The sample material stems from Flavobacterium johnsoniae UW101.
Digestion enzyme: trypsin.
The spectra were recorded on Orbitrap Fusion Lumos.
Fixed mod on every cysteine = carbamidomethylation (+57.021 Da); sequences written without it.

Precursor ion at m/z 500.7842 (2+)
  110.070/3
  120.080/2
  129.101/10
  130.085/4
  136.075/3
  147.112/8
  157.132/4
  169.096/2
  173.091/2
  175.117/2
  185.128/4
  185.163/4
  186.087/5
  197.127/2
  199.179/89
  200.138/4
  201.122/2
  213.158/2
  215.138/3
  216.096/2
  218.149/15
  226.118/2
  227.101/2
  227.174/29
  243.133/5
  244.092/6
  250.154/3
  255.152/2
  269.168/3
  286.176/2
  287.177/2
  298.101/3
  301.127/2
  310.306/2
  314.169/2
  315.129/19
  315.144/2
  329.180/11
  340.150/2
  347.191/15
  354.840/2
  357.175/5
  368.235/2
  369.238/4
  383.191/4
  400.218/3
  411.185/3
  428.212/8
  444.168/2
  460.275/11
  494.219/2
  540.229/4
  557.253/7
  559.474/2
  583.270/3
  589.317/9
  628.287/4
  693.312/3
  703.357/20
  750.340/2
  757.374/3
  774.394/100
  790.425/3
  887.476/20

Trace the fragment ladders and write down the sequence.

The precursor at m/z 500.7842, charge 2+, has a neutral mass of 999.554 Da.

y ions in order from the C-terminus, measured from water plus a proton (19.018):
y1 147.112: +128.094 = K
y2 218.149: +71.037 = A
y3 347.191: +129.042 = E
y4 460.275: +113.084 = L/I
y5 589.317: +129.042 = E
y6 703.357: +114.040 = N
y7 774.394: +71.037 = A
y8 887.476: +113.082 = L/I
Remainder from the last y ion to MH+: 113.09 = L/I

Sequence matched: LLANEIEAK (theoretical mass 999.560 Da). The steps do not tell L from I, so the letters chosen there are not shown by the ladders.

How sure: firm
Fragment annotation: 147.112 = y1 +K | 218.149 = y2 +A | 347.191 = y3 +E | 460.275 = y4 +I | 589.317 = y5 +E | 703.357 = y6 +N | 774.394 = y7 +A | 887.476 = y8 +L | 227.174 = b2 +LL | 129.101 = y1-H2O | 130.085 = y1-NH3 | 200.138 = y2-H2O | 201.122 = y2-NH3 | 329.180 = y3-H2O | 757.374 = y7-NH3 | 199.179 = a2 | 157.132 = internal-LA-CO | 185.128 = internal-LA | 186.087 = internal-AN | 215.138 = internal-EI-CO | 216.096 = internal-NE-CO | 243.133 = internal-EI | 244.092 = internal-NE | 314.169 = internal-IEA | 315.129 = internal-ANE | 357.175 = internal-NEI | 428.212 = internal-LANE